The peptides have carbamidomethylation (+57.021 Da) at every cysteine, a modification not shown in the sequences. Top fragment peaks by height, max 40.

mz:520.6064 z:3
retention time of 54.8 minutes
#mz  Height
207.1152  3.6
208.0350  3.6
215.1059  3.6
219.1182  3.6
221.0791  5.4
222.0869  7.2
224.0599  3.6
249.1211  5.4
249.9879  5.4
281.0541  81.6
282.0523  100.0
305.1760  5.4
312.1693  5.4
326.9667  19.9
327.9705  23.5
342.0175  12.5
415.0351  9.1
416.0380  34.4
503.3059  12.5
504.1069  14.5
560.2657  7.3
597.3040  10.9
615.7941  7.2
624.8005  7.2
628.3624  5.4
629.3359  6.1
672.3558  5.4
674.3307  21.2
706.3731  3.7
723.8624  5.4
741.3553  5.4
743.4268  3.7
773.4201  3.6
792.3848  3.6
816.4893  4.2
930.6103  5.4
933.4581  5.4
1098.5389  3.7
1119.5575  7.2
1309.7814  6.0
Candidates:
1) LVVEWELRDDTGK (90%)
Mods: none | Calculated monoisotopic mass: 1558.7991 Da | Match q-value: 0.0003 | From protein: NPC intracellular cholesterol transporter 2 (NPC2, C1BHY0) | Position in protein: 125-137 | Taxon: Oncorhynchus mykiss
Annotated peaks: 674.3307 y11++, 560.2657 y9++, 615.7941 y10-H2O++, 624.8005 y10++, 1119.5575 y9, 305.1760 y3, 723.8624 y12++, 933.4581 y8

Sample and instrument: The origin of the sample is Oncorhynchus mykiss. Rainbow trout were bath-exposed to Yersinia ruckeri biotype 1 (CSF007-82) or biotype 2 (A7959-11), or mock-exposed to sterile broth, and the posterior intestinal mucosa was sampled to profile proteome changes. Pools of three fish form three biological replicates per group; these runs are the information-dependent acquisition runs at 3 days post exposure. Enzyme used for proteolysis: trypsin. Mass spectrometer used: TripleTOF 5600.